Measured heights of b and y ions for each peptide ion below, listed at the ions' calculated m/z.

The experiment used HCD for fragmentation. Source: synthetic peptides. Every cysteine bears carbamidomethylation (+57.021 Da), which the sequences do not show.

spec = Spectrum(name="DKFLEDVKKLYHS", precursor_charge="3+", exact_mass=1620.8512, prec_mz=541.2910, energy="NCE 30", mz_array=[106.050, 243.109, 244.129, 324.179, 388.227, 391.198, 406.172, 437.761, 495.274, 519.256, 552.308, 559.796, 616.338, 633.324, 647.351, 689.872, 690.382, 748.351, 753.919, 758.912, 775.446, 847.420, 874.515, 989.541, 1118.584], intensity_array=[270, 190, 190, 40, 100, 120, 60, 559, 90, 80, 30, 120, 380, 40, 220, 999, 689, 230, 30, 40, 170, 30, 20, 40, 50], annotation=["y(1)", "y(2)", "b(2)", "y(5)^2", "y(6)^2", "b(3)", "y(3)", "y(7)^2", "y(8)^2", "y(4)", "b(9)^2", "y(9)^2", "y(10)^2", "b(5)", "y(5)", "y(11)^2", "b(11)^2", "b(6)", "y(12)^2", "b(12)^2", "y(6)", "b(7)", "y(7)", "y(8)", "y(9)"])

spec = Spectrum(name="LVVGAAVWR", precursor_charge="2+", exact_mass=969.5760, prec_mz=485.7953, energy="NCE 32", mz_array=[175.119, 213.160, 312.228, 361.198, 379.719, 460.267, 531.304, 602.341, 659.362, 758.431, 857.499], intensity_array=[60, 420, 10, 40, 10, 50, 100, 110, 609, 999, 50], annotation=["y(1)", "b(2)", "b(3)", "y(2)", "y(7)^2", "y(3)", "y(4)", "y(5)", "y(6)", "y(7)", "y(8)"])

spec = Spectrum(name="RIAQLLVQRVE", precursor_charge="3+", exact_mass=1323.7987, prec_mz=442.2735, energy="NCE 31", mz_array=[148.060, 235.148, 270.192, 291.690, 315.682, 341.230, 403.230, 469.288, 531.289, 539.846, 582.372, 630.357, 695.456, 743.441, 794.525, 856.525], intensity_array=[30, 90, 20, 30, 40, 90, 90, 729, 579, 50, 839, 999, 240, 230, 10, 20], annotation=["y(1)", "b(4)^2", "b(2)", "b(5)^2", "y(5)^2", "b(3)", "y(3)", "b(4)", "y(4)", "b(9)^2", "b(5)", "y(5)", "b(6)", "y(6)", "b(7)", "y(7)"])

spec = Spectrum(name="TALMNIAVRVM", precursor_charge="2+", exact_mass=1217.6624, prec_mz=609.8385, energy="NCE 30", mz_array=[150.058, 173.092, 249.127, 286.176, 405.228, 417.217, 467.254, 485.779, 504.296, 523.796, 531.260, 575.333, 644.344, 688.417, 715.381, 802.460, 933.501, 970.550, 1046.585], intensity_array=[30, 599, 40, 559, 290, 70, 20, 30, 250, 20, 60, 999, 70, 350, 20, 999, 679, 60, 270], annotation=["y(1)", "b(2)", "y(2)", "b(3)", "y(3)", "b(4)", "y(8)^2", "b(9)^2", "y(4)", "y(9)^2", "b(5)", "y(5)", "b(6)", "y(6)", "b(7)", "y(7)", "y(8)", "b(9)", "y(9)"])

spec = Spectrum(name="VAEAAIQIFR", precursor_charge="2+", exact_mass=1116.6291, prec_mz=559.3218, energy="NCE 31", mz_array=[171.113, 175.119, 300.155, 322.187, 338.711, 371.193, 409.748, 435.271, 442.230, 555.314, 563.330, 676.414, 683.372, 747.451, 818.488, 947.531, 1018.568], intensity_array=[839, 130, 340, 230, 60, 150, 10, 280, 130, 30, 779, 759, 20, 899, 979, 999, 420], annotation=["b(2)", "y(1)", "b(3)", "y(2)", "y(5)^2", "b(4)", "y(7)^2", "y(3)", "b(5)", "b(6)", "y(4)", "y(5)", "b(7)", "y(6)", "y(7)", "y(8)", "y(9)"])

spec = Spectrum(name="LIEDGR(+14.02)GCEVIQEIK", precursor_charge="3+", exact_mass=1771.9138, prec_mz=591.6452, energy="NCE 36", mz_array=[147.113, 227.175, 260.197, 389.239, 517.298, 522.743, 572.277, 630.382, 651.845, 709.359, 729.451, 757.369, 773.880, 830.422, 1044.478, 1075.545, 1143.546, 1513.732], intensity_array=[410, 290, 430, 110, 140, 40, 20, 120, 410, 240, 50, 10, 999, 300, 90, 40, 90, 10], annotation=["y(1)", "b(2)", "y(2)", "y(3)", "y(4)", "b(9)^2", "b(10)^2", "y(5)", "y(11)^2", "y(12)^2", "y(6)", "b(13)^2", "y(13)^2", "y(14)^2", "b(9)", "y(9)", "b(10)", "b(13)"])

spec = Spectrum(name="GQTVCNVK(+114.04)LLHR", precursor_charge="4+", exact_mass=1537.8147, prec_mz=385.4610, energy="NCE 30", mz_array=[156.593, 175.119, 186.087, 213.135, 269.677, 287.135, 312.178, 385.213, 386.203, 390.746, 418.236, 425.262, 440.280, 497.301, 538.346, 577.317, 626.851, 780.484, 879.552, 993.595], intensity_array=[40, 599, 410, 40, 60, 120, 759, 130, 80, 659, 20, 909, 340, 210, 999, 589, 100, 490, 180, 70], annotation=["y(2)^2", "y(1)", "b(2)", "y(3)^2", "y(4)^2", "b(3)", "y(2)", "y(8)^3", "b(4)", "y(5)^2", "y(9)^3", "y(3)", "y(6)^2", "y(7)^2", "y(4)", "y(8)^2", "y(9)^2", "y(5)", "y(6)", "y(7)"])

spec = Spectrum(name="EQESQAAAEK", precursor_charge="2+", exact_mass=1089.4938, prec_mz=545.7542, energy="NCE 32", mz_array=[147.113, 258.108, 276.155, 347.193, 418.230, 489.267, 617.325, 704.357, 833.400], intensity_array=[340, 143, 285, 362, 505, 670, 296, 999, 878], annotation=["y(1)", "b(2)", "y(2)", "y(3)", "y(4)", "y(5)", "y(6)", "y(7)", "y(8)"])

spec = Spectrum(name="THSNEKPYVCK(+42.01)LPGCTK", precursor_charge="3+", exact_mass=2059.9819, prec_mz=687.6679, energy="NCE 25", mz_array=[147.113, 239.114, 326.146, 479.225, 503.246, 528.759, 562.265, 569.231, 608.774, 634.312, 675.349, 682.839, 693.827, 697.326, 746.886, 750.369, 811.407, 845.455, 868.429, 907.422, 911.945, 1005.486, 1056.511, 1104.554, 1364.670], intensity_array=[10, 390, 50, 20, 60, 70, 400, 40, 40, 10, 100, 80, 190, 20, 50, 260, 20, 50, 120, 20, 999, 120, 40, 20, 50], annotation=["y(1)", "b(2)", "b(3)", "b(8)^2", "y(8)^2", "b(9)^2", "y(5)", "b(5)", "b(10)^2", "y(10)^2", "y(6)", "y(11)^2", "b(11)^2", "b(6)", "y(12)^2", "b(12)^2", "y(13)^2", "y(7)", "y(14)^2", "b(15)^2", "y(15)^2", "y(8)", "b(9)", "y(9)", "y(11)"])

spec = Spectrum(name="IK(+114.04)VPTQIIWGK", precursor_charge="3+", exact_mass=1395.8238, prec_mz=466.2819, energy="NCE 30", mz_array=[147.113, 204.134, 252.152, 276.679, 308.694, 327.203, 356.229, 390.214, 447.774, 455.298, 471.774, 503.298, 521.308, 552.350, 616.382, 653.398, 744.440, 781.457, 845.488, 894.541, 942.541], intensity_array=[110, 450, 40, 60, 30, 80, 190, 999, 10, 639, 40, 789, 20, 50, 639, 140, 170, 280, 30, 50, 40], annotation=["y(1)", "y(2)", "y(4)^2", "b(4)^2", "y(5)^2", "b(5)^2", "b(2)", "y(3)", "b(7)^2", "b(3)", "y(8)^2", "y(4)", "y(9)^2", "b(4)", "y(5)", "b(5)", "y(6)", "b(6)", "y(7)", "b(7)", "y(8)"])

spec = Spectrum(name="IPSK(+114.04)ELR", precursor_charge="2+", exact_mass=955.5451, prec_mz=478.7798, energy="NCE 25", mz_array=[175.119, 211.144, 288.203, 373.711, 417.246, 422.238, 659.383, 669.357, 746.416, 782.441, 843.468], intensity_array=[20, 50, 50, 30, 10, 999, 20, 30, 140, 10, 190], annotation=["y(1)", "b(2)", "y(2)", "y(5)^2", "y(3)", "y(6)^2", "y(4)", "b(5)", "y(5)", "b(6)", "y(6)"])

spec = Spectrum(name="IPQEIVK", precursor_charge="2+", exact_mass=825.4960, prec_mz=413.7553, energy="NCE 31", mz_array=[147.113, 211.144, 246.181, 357.213, 359.265, 468.245, 488.308, 581.329, 616.366, 713.419], intensity_array=[210, 140, 50, 999, 40, 260, 90, 20, 180, 490], annotation=["y(1)", "b(2)", "y(2)", "y(6)^2", "y(3)", "b(4)", "y(4)", "b(5)", "y(5)", "y(6)"])

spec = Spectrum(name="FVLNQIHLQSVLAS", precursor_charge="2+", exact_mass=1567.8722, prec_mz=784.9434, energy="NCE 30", mz_array=[106.050, 177.087, 247.144, 290.171, 360.228, 389.239, 474.271, 476.271, 547.311, 590.827, 602.330, 640.362, 696.904, 715.414, 852.473, 854.473, 965.557, 967.557, 1093.615, 1095.616, 1180.647, 1209.659, 1279.716, 1322.743, 1392.800], intensity_array=[90, 320, 999, 180, 160, 20, 80, 10, 370, 839, 130, 150, 30, 70, 140, 60, 150, 30, 250, 20, 260, 70, 250, 60, 110], annotation=["y(1)", "y(2)", "b(2)", "y(3)", "b(3)", "y(4)", "b(4)", "y(5)", "b(9)^2", "b(10)^2", "b(5)", "b(11)^2", "b(12)^2", "b(6)", "b(7)", "y(8)", "b(8)", "y(9)", "b(9)", "y(10)", "b(10)", "y(11)", "b(11)", "y(12)", "b(12)"])